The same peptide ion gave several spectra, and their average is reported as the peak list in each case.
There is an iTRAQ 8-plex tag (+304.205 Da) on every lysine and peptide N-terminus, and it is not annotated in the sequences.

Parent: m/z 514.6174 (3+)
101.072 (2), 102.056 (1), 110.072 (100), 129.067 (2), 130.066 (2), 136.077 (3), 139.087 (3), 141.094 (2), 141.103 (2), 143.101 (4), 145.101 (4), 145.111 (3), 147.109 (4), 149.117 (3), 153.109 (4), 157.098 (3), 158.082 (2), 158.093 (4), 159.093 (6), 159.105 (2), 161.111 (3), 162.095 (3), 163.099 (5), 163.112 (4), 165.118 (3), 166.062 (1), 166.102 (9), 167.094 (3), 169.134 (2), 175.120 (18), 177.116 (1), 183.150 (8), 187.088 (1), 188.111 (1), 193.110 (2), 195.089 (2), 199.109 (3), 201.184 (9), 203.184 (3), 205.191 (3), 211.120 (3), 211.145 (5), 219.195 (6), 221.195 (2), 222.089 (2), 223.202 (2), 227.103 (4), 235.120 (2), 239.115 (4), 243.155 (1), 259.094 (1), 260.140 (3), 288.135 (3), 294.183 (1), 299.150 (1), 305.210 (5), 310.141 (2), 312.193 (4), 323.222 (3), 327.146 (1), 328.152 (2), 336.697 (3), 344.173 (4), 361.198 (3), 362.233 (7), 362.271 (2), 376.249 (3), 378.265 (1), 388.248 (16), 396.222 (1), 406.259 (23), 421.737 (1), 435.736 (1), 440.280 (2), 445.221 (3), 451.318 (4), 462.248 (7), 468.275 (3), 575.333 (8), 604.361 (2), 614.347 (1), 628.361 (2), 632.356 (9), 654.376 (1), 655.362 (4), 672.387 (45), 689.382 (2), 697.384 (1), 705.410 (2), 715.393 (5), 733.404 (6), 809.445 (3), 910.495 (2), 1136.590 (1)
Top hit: TPETHPLTWR (99%)
Theoretical neutral mass: 1540.8305 Da
Backbone bonds with an ion: 8 of 9
Organism: Escherichia coli
Order taken from the database: P2-E3
Identified fragments: imm H 110.072; y5 672.387; b1 406.259; y1 175.120; b3 632.356; PL-CO internal 183.150; y4 575.333; y3 462.248; b4 733.404; imm W 159.093; b4-H2O 715.393; intact tag 305.210; PL internal 211.145; y1-NH3 158.093; TH internal 239.115; PLT internal 312.193; y2-NH3 344.173; PE internal 227.103; y5-NH3 655.362; y5++ 336.697; TW internal 288.135; TH-CO internal 211.120; PE-CO internal 199.109; TW-CO internal 260.140; y2 361.198; y6 809.445; y3-NH3 445.221; a3 604.361; PET internal 328.152; PET-H2O internal 310.141; y7 910.495; a4 705.410; HP internal 235.120; y6-H2O++ 396.222; PLT-H2O internal 294.183; y9 1136.590; b5++ 435.736; y5-H2O 654.376; imm E 102.056; a1 378.265; b3-H2O 614.347

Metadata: Species: Escherichia coli. Note that fragmentation was by HCD.